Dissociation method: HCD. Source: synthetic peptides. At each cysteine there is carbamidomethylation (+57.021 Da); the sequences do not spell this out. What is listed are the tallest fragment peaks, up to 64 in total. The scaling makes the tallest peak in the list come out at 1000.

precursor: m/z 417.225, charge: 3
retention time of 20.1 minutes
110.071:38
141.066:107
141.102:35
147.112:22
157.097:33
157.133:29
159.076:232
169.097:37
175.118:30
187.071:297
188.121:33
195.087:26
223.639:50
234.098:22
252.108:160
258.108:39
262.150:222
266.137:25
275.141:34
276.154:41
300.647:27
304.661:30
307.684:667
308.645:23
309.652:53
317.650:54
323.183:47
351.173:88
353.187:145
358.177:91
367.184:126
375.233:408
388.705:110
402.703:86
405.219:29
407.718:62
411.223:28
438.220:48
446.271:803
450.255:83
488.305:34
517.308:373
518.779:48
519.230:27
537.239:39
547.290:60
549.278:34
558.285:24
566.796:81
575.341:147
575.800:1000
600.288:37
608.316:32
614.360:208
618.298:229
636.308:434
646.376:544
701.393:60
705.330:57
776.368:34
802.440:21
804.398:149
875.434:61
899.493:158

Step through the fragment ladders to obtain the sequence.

Precursor: m/z 417.225; charge: 3+; neutral mass: 1248.653 Da.

For the y series, read from the C-terminus and start from water plus a proton (19.018):
y1 175.118: +156.100 = R
y2 262.150: +87.032 = S
y3 375.233: +113.083 = L/I
y4 446.271: +71.038 = A
y5 517.308: +71.037 = A
y6 614.360: +97.052 = P
y7 701.393: +87.033 = S
y8 802.440: +101.047 = T
y9 899.493: +97.053 = P
MH+ - last y ion: 350.17 = an unassigned stretch

Take a proton (1.007) as the start and read the b series from the N-terminus:
b 157.097: +156.090 = a gap that may be R, or G + V (this step gives no order)
b 351.173: +194.076 = a gap that may be G + H (this step gives no order)
b 549.278: +198.105 = a gap that may be P + T (this step gives no order)
b 636.308: +87.030 = S
b 804.398: +168.090 = a gap that may be A + P (this step gives no order)
b 875.434: +71.036 = A
The whole peptide (MH+ - H2O) lies 356.22 above the last b ion, matching an unassigned stretch

Putting the steps together: (156.090 Da)(194.076 Da)PTSPAALSR. This is not a full sequence. I and L are not distinguished.

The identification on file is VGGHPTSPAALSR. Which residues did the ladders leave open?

156.090 = VG (calculated 156.090)
194.076 = GH (calculated 194.080)
Whole peptide: calculated 1248.657 Da, measured 1248.653.

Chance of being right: 0.99
Fragment assignments: 575.80 y(12)^2+, 446.27 y(4), 307.68 y(6)^2+, 636.31 b(7), 375.23 y(3), 517.31 y(5), 618.30 b(7)-H2O, 262.15 y(2), 614.36 y(6), 252.11 int GGH, 899.49 y(9), 804.40 b(9), 367.18 b(8)^2+, 358.18 b(8)-H2O^2+, 351.17 b(4), 402.70 b(9)^2+, 450.26 y(9)^2+, 566.80 y(12)-H2O^2+, 875.43 b(10), 547.29 y(11)^2+, 701.39 y(7), 309.65 b(7)-H2O^2+, 223.64 y(4)^2+, 438.22 b(10)^2+, 518.78 y(10)^2+, 323.18 a(4), 110.07 imm H, 169.10 int PA, 141.10 int PA-CO, 275.14 b(6)^2+, 549.28 b(6), 188.12 y(3)^2+, 157.10 b(2), 608.32 a(7), 175.12 y(1), 411.22 precursor-H2O^3+, 195.09 int GH, 266.14 b(6)-H2O^2+, 802.44 y(8)